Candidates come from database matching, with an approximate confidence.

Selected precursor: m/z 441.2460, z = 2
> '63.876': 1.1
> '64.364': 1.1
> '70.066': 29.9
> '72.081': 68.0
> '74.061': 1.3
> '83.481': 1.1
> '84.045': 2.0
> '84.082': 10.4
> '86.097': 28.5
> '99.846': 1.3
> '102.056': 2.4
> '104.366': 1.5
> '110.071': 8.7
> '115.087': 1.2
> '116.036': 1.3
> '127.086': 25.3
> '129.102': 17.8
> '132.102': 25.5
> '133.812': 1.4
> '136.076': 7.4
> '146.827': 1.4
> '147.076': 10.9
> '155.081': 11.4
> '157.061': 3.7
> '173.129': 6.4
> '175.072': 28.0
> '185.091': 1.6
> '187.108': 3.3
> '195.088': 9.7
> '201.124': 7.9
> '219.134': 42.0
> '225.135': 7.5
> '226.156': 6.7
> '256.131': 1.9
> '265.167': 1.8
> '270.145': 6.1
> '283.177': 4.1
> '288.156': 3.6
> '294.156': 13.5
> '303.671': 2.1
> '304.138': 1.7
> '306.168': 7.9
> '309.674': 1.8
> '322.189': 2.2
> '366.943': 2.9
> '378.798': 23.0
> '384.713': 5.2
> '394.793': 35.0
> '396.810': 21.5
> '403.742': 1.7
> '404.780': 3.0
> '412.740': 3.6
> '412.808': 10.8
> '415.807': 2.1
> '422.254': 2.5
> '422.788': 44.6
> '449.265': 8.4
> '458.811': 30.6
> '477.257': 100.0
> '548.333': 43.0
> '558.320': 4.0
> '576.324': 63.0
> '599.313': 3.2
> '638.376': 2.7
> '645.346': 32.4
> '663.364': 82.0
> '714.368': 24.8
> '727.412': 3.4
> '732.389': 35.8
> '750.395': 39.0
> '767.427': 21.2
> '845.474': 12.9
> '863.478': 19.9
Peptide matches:
#1 GPKGHVSSL | 99%
Modified residues: none
Calculated monoisotopic mass: 880.4767 Da
Intensity explained: 70%
Cleavages seen: 7 of 8
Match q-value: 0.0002
From protein: Interferon-stimulated 20 kDa exonuclease-like 2 (ISG20L2, Q9H9L3)
Taxon: Homo sapiens
Marked peaks: 477.26: b5; 663.36: b7; 72.08: Imm-V; 576.32: b6; 548.33: a6; 219.13: y2; 750.40: b8; 732.39: b8-H2O; 645.35: b7-H2O; 70.07: Imm-P; 86.10: Imm-L/I; 175.07: int SS; 132.10: y1; 127.09: a2; 294.16: int GHV; 155.08: b2; 147.08: int SS-CO; 84.08: Imm-K-NH3; 195.09: int GH; 110.07: Imm-H; 449.27: a5; 201.12: y2-H2O; 306.17: y3; 226.16: int PK; 283.18: b3; 558.32: b6-H2O; 157.06: int SS-H2O; 412.74: y8^2+; 288.16: y3-H2O; 727.41: y7; 187.11: int VS; 599.31: y6; 422.25: int KGHV; 322.19: b4-H2O; 265.17: b3-H2O

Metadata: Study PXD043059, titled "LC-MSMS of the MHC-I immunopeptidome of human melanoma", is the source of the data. Sample: Homo sapiens. Conditions of this sample: extract: MHC class I immunoprecipitated peptides. The peptides were not produced by a protease digestion step. For these measurements the instrument was orbitrap.